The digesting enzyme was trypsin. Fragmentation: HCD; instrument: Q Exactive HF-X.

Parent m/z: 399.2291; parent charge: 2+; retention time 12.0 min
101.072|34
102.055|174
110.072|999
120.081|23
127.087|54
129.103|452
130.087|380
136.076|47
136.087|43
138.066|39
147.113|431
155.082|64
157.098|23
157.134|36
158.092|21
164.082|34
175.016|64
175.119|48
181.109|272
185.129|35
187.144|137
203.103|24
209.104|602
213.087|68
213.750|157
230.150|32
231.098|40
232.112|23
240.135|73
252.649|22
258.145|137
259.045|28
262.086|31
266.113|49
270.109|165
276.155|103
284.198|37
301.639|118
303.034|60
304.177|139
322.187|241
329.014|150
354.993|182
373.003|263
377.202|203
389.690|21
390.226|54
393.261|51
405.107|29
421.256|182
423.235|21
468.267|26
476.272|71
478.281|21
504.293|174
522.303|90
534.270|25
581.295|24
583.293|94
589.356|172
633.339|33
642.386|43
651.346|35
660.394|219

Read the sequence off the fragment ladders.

Neutral mass 796.444 Da (precursor m/z 399.2291, 2+).

y series, C-terminal end first, starting from the mass of water plus a proton (19.018):
y1 147.113: +128.095 = K
y2 276.155: +129.042 = E
y3 377.202: +101.047 = T
y4 476.272: +99.070 = V
y5 589.356: +113.084 = L/I
y6 660.394: +71.038 = A
MH+ minus the last y ion: 137.06 = H

The b series goes from the N-terminus, and its starting value is a proton (1.007):
b2 209.104: +208.097 = maybe A + H; order not shown
b3 322.187: +113.083 = L/I
b4 421.256: +99.069 = V
b5 522.303: +101.047 = T
b6 651.346: +129.043 = E
Subtract the last b ion from the whole peptide (MH+, less water): 128.09 = K

HALVTEK matches; calculated mass 796.444 Da. The ladders do not distinguish L from I.

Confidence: firm, 99%
Fragment assignments:
  147.113 y1+
  276.155 y2+
  377.202 y3+
  476.272 y4+
  589.356 y5+
  660.394 y6+
  209.104 b2+
  322.187 b3+
  421.256 b4+
  522.303 b5+
  651.346 b6+
  129.103 y1-H2O+
  130.087 y1-NH3+
  258.145 y2-H2O+
  642.386 y6-H2O+
  304.177 b3-H2O+
  504.293 b5-H2O+
  252.649 b5-H2O++
  633.339 b6-H2O+
  181.109 a2+
  393.261 a4+
  390.226 prec-H2O++
  157.134 AL-CO internal
  185.129 AL internal
  203.103 TE-CO internal
  213.087 TE-H2O internal
  231.098 TE internal
  284.198 ALV internal
  102.055 Imm-E
  110.072 Imm-H